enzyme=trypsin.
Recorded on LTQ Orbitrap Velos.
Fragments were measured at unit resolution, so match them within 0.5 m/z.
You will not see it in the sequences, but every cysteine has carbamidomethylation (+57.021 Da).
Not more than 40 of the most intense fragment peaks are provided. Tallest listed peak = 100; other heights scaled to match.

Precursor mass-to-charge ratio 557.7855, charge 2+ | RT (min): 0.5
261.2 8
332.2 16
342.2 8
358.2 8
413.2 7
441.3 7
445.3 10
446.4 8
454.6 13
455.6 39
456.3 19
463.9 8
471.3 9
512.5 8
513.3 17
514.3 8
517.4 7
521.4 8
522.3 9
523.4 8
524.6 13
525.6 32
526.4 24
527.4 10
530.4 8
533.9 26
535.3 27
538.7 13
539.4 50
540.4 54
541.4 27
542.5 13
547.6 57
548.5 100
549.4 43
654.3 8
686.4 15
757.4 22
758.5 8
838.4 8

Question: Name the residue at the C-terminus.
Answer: Lysine, symbol K.

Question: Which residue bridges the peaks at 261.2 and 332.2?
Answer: Gap 71.0: alanine (A), residue mass 71.0.

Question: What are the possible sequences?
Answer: M[+15.9949]GH[+15.9949]AGAIIAGGK, 90%

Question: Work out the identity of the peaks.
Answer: 261.2 [y3]; 332.2 [y4]; 445.3 [y5]; 686.4 [y8]; 757.4 [y9]; 455.6 [y10(2+)]; 358.2 [b3]; 548.5 [prec-H2O(2+)]; 758.5 [y9 isotope]

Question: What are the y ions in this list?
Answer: y3, y4, y5, y8, y9 and y10.

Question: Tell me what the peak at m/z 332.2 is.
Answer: mz=332.2; ion=y4; description=the last 4 residues (AGGK), charge 1+